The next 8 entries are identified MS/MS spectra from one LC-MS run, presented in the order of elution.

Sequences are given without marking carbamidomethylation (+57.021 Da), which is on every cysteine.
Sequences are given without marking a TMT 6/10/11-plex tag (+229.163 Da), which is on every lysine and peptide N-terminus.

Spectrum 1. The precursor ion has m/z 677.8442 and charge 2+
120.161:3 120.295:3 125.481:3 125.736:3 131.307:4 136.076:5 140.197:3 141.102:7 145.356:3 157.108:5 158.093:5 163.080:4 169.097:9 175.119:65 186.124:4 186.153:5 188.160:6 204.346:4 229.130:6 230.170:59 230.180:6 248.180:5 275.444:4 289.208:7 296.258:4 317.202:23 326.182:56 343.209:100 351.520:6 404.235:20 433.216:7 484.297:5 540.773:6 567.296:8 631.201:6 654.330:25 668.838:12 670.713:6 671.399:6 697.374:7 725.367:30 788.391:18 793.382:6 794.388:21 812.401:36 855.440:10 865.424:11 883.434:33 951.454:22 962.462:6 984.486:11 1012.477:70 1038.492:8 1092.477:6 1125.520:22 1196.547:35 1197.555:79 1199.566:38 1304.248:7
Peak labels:
ion	m/z
immonium Y	136.08
PA-CO internal	141.10
y1-H2O	157.11
y1-NH3	158.09
PA internal	169.10
y1	175.12
y2-NH3	229.13
tag ion	230.17
a1	289.21
b1	317.20
y3-NH3	326.18
y3	343.21
b2	404.24
b3	567.30
b4	654.33
parent-H2O^2+	668.84
a5	697.37
b5	725.37
y8	788.39
b6-H2O	794.39
b6	812.40
a7	855.44
b7-H2O	865.42
b7	883.43
y9	951.45
a8	984.49
b8	1012.48
y10	1038.49
Rank 1: SSYSASAEPAR [99%]

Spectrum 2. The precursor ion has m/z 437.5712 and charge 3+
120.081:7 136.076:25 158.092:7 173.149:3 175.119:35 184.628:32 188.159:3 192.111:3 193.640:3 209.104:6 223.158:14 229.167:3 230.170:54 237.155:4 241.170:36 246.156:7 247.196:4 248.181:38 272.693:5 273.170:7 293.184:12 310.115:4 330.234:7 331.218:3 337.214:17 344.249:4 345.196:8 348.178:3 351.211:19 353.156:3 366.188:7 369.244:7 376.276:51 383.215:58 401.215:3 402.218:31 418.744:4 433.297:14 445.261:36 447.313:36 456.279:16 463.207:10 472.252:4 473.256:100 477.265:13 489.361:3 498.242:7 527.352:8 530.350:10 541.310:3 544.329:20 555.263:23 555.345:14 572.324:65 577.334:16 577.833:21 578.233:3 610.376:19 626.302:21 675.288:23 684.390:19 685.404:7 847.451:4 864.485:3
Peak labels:
ion	m/z
y1-NH3	158.09
y1	175.12
y3^2+	192.11
tag ion	230.17
y2	246.16
GN(+0.98)H internal	310.12
b1	345.20
y3-NH3	366.19
y3	383.22
b2	402.22
a3	445.26
b3	473.26
y4	498.24
a4	544.33
y5	555.26
b4	572.32
y6	626.30
b5	685.40
Rank 1: DGAVLAGN(+0.98)HAR [99%]

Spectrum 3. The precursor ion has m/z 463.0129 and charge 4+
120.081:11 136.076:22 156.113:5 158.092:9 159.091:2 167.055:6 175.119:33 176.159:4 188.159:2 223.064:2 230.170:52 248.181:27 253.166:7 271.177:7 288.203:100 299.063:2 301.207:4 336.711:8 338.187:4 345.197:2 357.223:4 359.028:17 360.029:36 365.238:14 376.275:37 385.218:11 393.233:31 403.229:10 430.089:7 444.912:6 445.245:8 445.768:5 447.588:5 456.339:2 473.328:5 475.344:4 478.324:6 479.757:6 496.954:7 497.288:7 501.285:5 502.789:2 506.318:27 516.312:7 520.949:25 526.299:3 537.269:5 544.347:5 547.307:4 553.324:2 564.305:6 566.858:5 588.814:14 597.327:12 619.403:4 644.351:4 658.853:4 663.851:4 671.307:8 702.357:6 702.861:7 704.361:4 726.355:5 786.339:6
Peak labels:
ion	m/z
immonium Y	136.08
y1-NH3	158.09
y1	175.12
tag ion	230.17
y2-NH3	271.18
y2	288.20
y5^2+	336.71
a1	365.24
y3-H2O	385.22
b1	393.23
y3	403.23
b9^3+	444.91
b9^3+ iso1	445.25
b5^2+	445.77
a2	478.32
y8^2+	479.76
b6^2+	502.79
b2	506.32
y4	516.31
b11^3+	520.95
y9^2+	537.27
b8^2+	588.81
b3	619.40
Rank 1: YIIRDNGDRIDLR via the M+1 peak [99%]

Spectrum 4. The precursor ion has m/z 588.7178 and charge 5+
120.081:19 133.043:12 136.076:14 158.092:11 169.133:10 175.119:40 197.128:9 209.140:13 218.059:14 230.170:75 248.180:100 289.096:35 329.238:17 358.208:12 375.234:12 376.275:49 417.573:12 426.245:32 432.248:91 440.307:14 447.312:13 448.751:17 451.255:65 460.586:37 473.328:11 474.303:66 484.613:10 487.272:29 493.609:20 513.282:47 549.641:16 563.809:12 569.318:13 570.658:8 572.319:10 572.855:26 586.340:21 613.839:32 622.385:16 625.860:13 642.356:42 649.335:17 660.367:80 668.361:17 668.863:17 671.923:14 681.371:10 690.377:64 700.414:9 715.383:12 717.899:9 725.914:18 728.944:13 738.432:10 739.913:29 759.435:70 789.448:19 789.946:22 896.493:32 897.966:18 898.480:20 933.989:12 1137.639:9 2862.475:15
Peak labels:
ion	m/z
immonium C(cam)	133.04
y1-NH3	158.09
y1	175.12
tag ion	230.17
CGA internal	289.10
b1	329.24
y3-NH3	358.21
y3	375.23
y8^2+	448.75
y4	474.30
b7^2+	513.28
b8^2+	563.81
y11^2+	569.32
y6-H2O	642.36
y12^2+	649.34
y6	660.37
y7	759.44
y8	896.49
y17-H2O^2+	897.97
y11	1137.64
Rank 1: VQAERPDTM(+15.99)LGVVCGALHVADVSLR via the M+1 peak [90%]

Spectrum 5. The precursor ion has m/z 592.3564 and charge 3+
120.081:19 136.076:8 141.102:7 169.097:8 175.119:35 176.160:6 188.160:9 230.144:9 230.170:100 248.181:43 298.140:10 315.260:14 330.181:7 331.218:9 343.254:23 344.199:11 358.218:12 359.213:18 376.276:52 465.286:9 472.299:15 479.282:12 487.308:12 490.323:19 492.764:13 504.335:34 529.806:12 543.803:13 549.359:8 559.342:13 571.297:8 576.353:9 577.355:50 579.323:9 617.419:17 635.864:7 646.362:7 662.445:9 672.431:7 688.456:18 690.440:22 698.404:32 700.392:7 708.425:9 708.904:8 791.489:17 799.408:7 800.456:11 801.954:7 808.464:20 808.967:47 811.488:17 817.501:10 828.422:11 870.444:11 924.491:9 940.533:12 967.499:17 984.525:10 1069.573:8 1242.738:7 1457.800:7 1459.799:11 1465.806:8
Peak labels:
ion	m/z
tag ion	230.17
a1	331.22
b4^2+	358.22
b1	359.21
y1	376.28
b2	472.30
b6^2+	479.28
y2-NH3	487.31
y2	504.34
b7^2+	543.80
b8^2+	579.32
y3	617.42
b9^2+	635.86
y4	688.46
b4-NH3	698.40
y10^2+	708.43
b5-NH3	811.49
y5	817.50
b6-NH3	940.53
b7-NH3	1069.57
Rank 1: ELSRIEEALQK via the M+1 peak [99%]

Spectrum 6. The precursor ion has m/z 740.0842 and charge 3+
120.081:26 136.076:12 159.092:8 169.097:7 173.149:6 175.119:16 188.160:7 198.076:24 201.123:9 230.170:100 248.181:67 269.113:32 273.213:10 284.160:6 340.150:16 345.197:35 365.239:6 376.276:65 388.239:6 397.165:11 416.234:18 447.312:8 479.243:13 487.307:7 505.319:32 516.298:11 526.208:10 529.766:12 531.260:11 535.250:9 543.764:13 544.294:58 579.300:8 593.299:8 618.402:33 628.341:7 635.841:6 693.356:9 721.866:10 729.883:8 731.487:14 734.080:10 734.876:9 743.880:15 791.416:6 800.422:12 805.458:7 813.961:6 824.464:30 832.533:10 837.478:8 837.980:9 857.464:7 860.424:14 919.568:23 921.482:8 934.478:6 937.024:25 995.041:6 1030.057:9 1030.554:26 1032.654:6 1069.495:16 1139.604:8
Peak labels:
ion	m/z
IS internal	201.12
tag ion	230.17
b1	345.20
y1	376.28
a2	388.24
b2	416.23
b6^2+	479.24
y2-H2O	487.31
y2	505.32
a3	516.30
b7-NH3^2+	535.25
b7^2+	543.76
b3	544.29
b8^2+	593.30
y3	618.40
b10^2+	693.36
y4	731.49
parent-NH3^3+	734.08
b11-H2O^2+	734.88
b11^2+	743.88
b12-H2O^2+	791.42
b12^2+	800.42
y5	832.53
y12^2+	837.48
y12^2+ iso1	837.98
y6	919.57
b14^2+	921.48
y14^2+	937.02
y7	1032.65
b7-NH3	1069.50
Rank 1: DAQPCREVISTLLEK via the M+1 peak [99%]

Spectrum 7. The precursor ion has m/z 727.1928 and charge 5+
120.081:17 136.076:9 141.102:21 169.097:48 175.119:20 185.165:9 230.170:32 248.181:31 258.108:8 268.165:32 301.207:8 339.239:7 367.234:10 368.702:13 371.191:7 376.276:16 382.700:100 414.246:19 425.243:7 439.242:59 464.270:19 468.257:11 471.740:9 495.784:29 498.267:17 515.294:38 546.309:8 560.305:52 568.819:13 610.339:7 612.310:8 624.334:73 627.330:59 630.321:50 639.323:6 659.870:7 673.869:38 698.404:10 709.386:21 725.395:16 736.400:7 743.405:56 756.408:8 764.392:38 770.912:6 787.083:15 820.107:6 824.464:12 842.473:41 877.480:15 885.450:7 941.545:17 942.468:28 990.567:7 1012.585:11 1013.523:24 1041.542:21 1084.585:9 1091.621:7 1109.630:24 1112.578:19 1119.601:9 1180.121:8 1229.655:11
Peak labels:
ion	m/z
immonium Y	136.08
AP-CO internal	141.10
AP internal	169.10
y1	175.12
tag ion	230.17
EQ internal	258.11
VAP internal	268.17
b1	301.21
VPAV internal	367.23
LEQ internal	371.19
b4^2+	382.70
y4-H2O	414.25
b5^2+	439.24
b2	464.27
b6^2+	495.78
y5-CH4SO	515.29
b7^2+	560.31
b8^2+	624.33
b3	627.33
y6-CH4SO	630.32
b9^2+	673.87
b10^2+	709.39
a4	736.40
y7-CH4SO	743.41
PKGDE internal	756.41
b4	764.39
b17^3+	787.08
b18^3+	820.11
y8-CH4SO	842.47
b5	877.48
PKGDEE internal	885.45
y9-CH4SO	941.55
b6	990.57
y10-CH4SO	1012.59
y11-CH4SO	1109.63
b7	1119.60
b17^2+	1180.12
b18^2+	1229.66
Rank 1: AYYHLLEQVAPKGDEEGVPAVVIDM(+15.99)SGLR via the M+1 peak [85%]; else AYYHLLEQVAPKGDEEGVP(+15.99)AVVIDMSGLR via the M+1 peak [5%]
Same sequence; the site is what is uncertain.

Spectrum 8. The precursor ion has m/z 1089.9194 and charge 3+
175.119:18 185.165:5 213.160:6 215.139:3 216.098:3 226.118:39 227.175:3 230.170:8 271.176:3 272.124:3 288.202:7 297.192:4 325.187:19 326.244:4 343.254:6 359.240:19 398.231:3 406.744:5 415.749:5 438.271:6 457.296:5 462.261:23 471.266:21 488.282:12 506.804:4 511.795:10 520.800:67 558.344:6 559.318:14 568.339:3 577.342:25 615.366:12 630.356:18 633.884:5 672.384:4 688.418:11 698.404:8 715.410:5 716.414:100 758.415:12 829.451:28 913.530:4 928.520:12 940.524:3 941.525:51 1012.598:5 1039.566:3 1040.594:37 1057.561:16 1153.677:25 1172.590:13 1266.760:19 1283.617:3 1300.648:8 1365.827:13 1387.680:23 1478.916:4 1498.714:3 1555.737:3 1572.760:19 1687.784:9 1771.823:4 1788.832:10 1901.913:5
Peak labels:
ion	m/z
y1	175.12
VL-CO internal	185.17
VL internal	213.16
LT internal	215.14
NT internal	216.10
PQ internal	226.12
LL internal	227.18
tag ion	230.17
y2-NH3	271.18
AAE internal	272.12
y2	288.20
PQV internal	325.19
VLL internal	326.24
b1	343.25
y3	359.24
PQVL internal	438.27
b2	457.30
y4	488.28
b3	558.34
y5	559.32
b4	615.37
y6	630.36
a5	688.42
b5-H2O	698.40
b5	716.41
y7	758.42
y8	829.45
a7	913.53
y9	928.52
b7	941.53
a8	1012.60
b8	1040.59
y10	1057.56
b9	1153.68
y11	1172.59
b10	1266.76
y12-NH3	1283.62
y12	1300.65
b11	1365.83
y13	1387.68
b12	1478.92
y14-NH3	1498.71
y15-NH3	1555.74
y15	1572.76
y16	1687.78
y17-NH3	1771.82
y17	1788.83
y18	1901.91
Rank 1: INTGTPQVLLVLTDGQSQDEVAQAAEALR via the M+1 peak [99%]

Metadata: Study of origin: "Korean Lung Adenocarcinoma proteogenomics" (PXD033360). Origin (species): Homo sapiens. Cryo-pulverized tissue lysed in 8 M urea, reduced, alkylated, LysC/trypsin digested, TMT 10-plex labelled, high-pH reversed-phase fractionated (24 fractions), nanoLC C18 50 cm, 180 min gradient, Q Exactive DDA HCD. Sample conditions: material: lung tissue; clinical group: never-smoker lung adenocarcinoma without EGFR or ALK alteration; extract: tryptic peptides, high-pH reversed-phase fraction, global proteome; fraction: 19. Digest: trypsin. The instrument in this experiment was Q Exactive; ions were fragmented by HCD.